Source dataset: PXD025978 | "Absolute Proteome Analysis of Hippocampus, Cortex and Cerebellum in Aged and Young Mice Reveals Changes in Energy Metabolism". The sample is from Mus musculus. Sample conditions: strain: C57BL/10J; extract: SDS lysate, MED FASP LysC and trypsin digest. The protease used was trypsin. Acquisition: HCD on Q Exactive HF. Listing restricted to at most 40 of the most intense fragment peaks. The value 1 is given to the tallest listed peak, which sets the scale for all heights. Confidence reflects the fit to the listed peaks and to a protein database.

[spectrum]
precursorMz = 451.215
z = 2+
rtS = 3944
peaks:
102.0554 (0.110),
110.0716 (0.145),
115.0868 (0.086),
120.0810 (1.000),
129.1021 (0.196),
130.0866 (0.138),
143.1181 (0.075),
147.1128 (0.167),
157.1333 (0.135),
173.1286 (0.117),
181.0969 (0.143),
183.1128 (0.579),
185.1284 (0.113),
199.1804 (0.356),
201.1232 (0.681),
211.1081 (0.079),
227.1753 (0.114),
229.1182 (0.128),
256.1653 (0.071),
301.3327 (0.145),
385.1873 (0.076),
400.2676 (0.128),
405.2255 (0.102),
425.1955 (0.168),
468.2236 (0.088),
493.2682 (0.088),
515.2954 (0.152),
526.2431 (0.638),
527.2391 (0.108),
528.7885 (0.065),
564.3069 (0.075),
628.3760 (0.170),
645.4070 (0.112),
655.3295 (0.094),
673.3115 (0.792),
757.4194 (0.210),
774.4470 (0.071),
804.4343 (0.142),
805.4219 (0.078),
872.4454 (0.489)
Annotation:
425.1955  y3
526.2431  y4
673.3115  y5
229.1182  b2
211.1081  b2-18
102.0554  a1
201.1232  a2
405.2255  internal FTR
120.0810  immonium F
Best hit: EVFTRFC
Match probability: 0.90
PTMs: none
Calculated monoisotopic mass: 900.4164 Da
Share of listed intensity explained: 44%
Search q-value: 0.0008
Protein's organism: Mus musculus
Measured neutral mass: 900.415 Da
Termini: one end was not made by the enzyme
Residues whose order the peaks leave open: E1-V2, R5-C7